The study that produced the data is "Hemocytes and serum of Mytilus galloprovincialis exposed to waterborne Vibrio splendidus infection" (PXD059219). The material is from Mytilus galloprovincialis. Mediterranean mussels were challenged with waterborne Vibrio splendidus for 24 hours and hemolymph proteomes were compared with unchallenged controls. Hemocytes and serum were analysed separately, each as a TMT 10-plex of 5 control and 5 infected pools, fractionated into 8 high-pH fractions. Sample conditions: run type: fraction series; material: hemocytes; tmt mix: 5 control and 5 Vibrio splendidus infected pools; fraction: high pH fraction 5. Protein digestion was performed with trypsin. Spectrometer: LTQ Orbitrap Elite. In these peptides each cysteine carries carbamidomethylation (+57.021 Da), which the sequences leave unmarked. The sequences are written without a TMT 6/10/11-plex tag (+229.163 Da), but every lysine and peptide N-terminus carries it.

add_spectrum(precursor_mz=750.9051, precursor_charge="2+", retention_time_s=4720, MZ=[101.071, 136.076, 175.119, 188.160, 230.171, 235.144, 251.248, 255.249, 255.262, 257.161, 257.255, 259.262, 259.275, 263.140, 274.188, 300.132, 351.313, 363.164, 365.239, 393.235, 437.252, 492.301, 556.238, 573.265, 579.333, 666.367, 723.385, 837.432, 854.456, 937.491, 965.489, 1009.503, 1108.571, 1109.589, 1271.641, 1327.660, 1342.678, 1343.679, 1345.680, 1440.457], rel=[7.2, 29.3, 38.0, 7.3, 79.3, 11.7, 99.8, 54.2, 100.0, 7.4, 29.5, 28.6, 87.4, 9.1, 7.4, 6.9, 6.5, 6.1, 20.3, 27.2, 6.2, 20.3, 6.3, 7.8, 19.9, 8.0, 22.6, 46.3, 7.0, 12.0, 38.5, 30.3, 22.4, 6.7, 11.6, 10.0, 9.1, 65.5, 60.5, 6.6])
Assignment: YVSSGNQVYVR
Confidence: 99%
Also possible: none found
Modified residues: only the fixed ones
Molecular formula: C64[13C]4H106N17[15N]O20
Monoisotopic mass: 1499.7935 Da
Precursor error: +1.4 ppm
Bond coverage: 10 of 10
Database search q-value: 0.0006
Matched peaks: 101.071 = immonium Q; 136.076 = immonium Y; 175.119 = y1; 230.171 = cleaved tag; 257.161 = y2-NH3; 274.188 = y2; 300.132 = int(GNQ); 365.239 = a1; 393.235 = b1; 437.252 = y3; 492.301 = b2; 579.333 = b3; 666.367 = b4; 723.385 = b5; 837.432 = b6; 937.491 = a7; 965.489 = b7; 1009.503 = y9; 1108.571 = y10